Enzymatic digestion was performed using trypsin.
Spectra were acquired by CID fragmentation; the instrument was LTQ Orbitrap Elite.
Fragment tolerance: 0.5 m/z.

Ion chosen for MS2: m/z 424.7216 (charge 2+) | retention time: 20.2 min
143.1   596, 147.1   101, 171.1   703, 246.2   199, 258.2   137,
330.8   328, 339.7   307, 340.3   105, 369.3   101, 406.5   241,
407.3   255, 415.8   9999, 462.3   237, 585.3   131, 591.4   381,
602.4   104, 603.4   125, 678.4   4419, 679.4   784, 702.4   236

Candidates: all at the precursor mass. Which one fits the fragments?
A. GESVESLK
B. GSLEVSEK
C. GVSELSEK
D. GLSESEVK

D

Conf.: 99%
Assigned peaks:
a2	143.1
b2	171.1
b3	258.2
y6-H2O(2+)	330.8
y6(2+)	339.7
b4-H2O	369.3
p-H2O(2+)	415.8
y4	462.3
b6-H2O	585.3
y5	591.4
b6	603.4
y6	678.4
y6+i	679.4
b7	702.4